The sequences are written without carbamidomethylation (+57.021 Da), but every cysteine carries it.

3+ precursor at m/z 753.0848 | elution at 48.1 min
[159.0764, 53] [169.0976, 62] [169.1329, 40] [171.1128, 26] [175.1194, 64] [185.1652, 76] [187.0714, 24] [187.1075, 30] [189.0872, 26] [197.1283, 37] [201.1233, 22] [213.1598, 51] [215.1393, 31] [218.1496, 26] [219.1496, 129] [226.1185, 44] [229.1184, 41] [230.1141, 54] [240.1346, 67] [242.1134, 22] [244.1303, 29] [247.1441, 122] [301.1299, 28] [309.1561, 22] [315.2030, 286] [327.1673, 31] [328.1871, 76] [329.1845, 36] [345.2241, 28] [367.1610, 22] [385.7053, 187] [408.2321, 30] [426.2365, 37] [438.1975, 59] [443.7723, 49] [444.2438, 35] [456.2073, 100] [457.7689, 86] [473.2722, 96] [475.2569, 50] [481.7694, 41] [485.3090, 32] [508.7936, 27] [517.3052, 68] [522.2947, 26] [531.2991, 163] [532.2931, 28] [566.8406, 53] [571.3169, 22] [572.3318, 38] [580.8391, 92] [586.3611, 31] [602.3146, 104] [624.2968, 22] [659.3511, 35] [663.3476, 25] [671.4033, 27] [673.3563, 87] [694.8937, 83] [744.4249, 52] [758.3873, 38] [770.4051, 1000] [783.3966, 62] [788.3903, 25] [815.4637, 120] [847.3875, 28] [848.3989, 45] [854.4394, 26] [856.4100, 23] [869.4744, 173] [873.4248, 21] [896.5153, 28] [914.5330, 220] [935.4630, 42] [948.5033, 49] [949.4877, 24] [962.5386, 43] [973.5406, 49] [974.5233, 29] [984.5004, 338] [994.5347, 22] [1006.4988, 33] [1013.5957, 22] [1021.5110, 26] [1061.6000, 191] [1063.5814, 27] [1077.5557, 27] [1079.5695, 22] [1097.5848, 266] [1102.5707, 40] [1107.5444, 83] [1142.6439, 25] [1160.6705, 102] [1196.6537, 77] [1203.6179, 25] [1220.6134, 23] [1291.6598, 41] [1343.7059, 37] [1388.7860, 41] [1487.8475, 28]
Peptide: DKKLTSAAVFVIDVPAASEPAK, 99%
Chemical formula: C102H169N25O32
Theoretical neutral mass: 2256.2365 Da
Cleavages seen: 16 of 21
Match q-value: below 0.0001
Source protein: Branched-chain amino acid ABC transporter, amino acid-binding protein (FRAAL3527, Q0RJZ0)
Residues: 209-230
Species: Frankia alni
Precursor neutral mass: 2256.233 Da
Order not fixed by the main ion series: D1-K2, K3-L4, S6-A7, A17-S18, A21-K22
Fragment assignments:
m/z 218.1496: y2
m/z 315.2030: y3
m/z 444.2438: y4
m/z 602.3146: y6
m/z 673.3563: y7
m/z 770.4051: y8
m/z 385.7053: y8^2+
m/z 869.4744: y9
m/z 984.5004: y10
m/z 1097.5848: y11
m/z 1196.6537: y12
m/z 244.1303: b2
m/z 485.3090: b4
m/z 586.3611: b5
m/z 744.4249: b7
m/z 815.4637: b8
m/z 408.2321: b8^2+
m/z 914.5330: b9
m/z 457.7689: b9^2+
m/z 1061.6000: b10
m/z 531.2991: b10^2+
m/z 1160.6705: b11
m/z 580.8391: b11^2+
m/z 1388.7860: b13
m/z 694.8937: b13^2+
m/z 1487.8475: b14
m/z 201.1233: y2-17
m/z 426.2365: y4-18
m/z 1079.5695: y11-18
m/z 226.1185: b2-18
m/z 896.5153: b9-18
m/z 522.2947: b10-18^2+
m/z 159.0764: int SA
m/z 169.0976: int PA
m/z 169.1329: int VP-28
m/z 171.1128: int AV
m/z 185.1652: int VI-28
m/z 189.0872: int TS
m/z 197.1283: int VP
m/z 213.1598: int VI
m/z 215.1393: int LT
m/z 219.1496: int VF-28
m/z 229.1184: int ID
m/z 230.1141: int SAA
m/z 240.1346: int PAA
m/z 247.1441: int VF
m/z 327.1673: int PAAS
m/z 328.1871: int VID
m/z 329.1845: int SAAV
m/z 456.2073: int PAASE
m/z 475.2569: int FVID

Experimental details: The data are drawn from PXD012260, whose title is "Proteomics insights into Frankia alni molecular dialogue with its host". Sample origin: Frankia alni ACN14a. The sample: strain: ACN14a. The protease used was trypsin. Measured on Q Exactive.